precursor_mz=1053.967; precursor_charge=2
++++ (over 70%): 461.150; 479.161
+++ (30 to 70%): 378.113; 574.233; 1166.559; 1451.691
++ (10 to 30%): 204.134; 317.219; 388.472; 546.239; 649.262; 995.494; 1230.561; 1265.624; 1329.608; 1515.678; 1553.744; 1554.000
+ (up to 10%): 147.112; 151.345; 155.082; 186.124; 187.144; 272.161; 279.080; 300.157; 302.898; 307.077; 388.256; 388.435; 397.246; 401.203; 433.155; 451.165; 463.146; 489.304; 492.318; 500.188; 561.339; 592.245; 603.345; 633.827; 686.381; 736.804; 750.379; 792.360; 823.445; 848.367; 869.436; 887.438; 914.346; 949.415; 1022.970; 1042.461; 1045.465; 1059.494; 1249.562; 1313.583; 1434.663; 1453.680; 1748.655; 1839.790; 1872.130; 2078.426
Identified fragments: 147.112 y1; 204.134 y2; 317.219 y3; 388.256 y4; 489.304 y5; 603.345 y6; 750.379 y7; 887.438 y8; 1059.494 y10; 1230.561 y12; 1329.608 y13; 1515.678 y15; 307.077 b2; 378.113 b3; 479.161 b4; 592.245 b5; 649.262 b6; 186.124 y2-H2O; 686.381 y7-CH4SO; 823.445 y8-CH4SO; 869.436 y8-H2O; 995.494 y10-CH4SO; 1042.461 y10-NH3; 1166.559 y12-CH4SO; 1265.624 y13-CH4SO; 1451.691 y15-CH4SO; 461.150 b4-H2O; 574.233 b5-H2O; 1839.790 b18-CH4SO; 279.080 a2; 451.165 a4; 1045.465 precursor-NH3(2+); 272.161 internal-TIG; 300.157 internal-IGE; 401.203 internal-TIGE
Best candidate: C[Pyro-carbamidomethyl]YATIGEVGNGDHM[Oxidation]NTALGK
Confidence: fair, 75%
Neutral mass: 2105.919 Da

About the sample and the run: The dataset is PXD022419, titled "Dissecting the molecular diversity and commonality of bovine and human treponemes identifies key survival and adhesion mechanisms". Sample conditions: organism: Treponema phagedenis; material: cell pellet. Digestion was done with trypsin. The measurements were made on Q Exactive.